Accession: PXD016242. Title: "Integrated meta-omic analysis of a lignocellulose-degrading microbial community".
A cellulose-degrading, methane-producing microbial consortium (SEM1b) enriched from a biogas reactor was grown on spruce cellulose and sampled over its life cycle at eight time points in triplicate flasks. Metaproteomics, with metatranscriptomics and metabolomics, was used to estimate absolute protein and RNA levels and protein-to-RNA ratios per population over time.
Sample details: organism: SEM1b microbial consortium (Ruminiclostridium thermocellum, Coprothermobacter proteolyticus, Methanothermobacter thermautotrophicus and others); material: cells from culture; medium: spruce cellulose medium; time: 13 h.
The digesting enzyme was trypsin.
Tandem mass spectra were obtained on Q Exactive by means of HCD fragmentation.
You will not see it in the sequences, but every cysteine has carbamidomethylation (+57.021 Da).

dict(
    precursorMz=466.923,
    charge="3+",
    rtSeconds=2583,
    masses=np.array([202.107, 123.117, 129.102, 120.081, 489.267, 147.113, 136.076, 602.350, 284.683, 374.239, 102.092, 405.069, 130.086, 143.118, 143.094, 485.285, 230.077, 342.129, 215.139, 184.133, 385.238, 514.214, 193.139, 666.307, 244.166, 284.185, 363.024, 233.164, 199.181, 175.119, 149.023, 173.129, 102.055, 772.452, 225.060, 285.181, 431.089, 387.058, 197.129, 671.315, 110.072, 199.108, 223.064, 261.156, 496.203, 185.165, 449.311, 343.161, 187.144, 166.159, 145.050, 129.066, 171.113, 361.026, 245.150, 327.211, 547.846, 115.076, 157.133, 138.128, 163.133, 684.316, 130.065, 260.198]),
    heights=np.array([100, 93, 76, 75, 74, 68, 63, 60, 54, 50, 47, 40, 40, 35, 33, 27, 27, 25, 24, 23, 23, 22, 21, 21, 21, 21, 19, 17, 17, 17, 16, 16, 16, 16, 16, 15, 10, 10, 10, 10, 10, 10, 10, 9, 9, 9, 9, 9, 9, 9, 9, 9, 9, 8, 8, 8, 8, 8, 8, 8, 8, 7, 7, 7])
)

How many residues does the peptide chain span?
It contains 14 residues.

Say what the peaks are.
147.113 [y1 +K], 260.198 [y2 +L], 374.239 [y4 +GG], 489.267 [y5 +D], 602.350 [y6 +L], 772.452 [y8 +GL], 199.108 [b2 +TP], 514.214 [b5 +EDA], 684.316 [b7 +LG], 129.102 [y1-H2O], 130.086 [y1-NH3], 496.203 [b5-H2O], 666.307 [b7-H2O], 171.113 [a2], 230.077 [int DGG], 342.129 [int PED], 343.161 [int LDGG], 102.055 [imm E]

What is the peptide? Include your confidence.
TPEDALGLLDGGLK
ID confidence: 0.99
Also possible: none close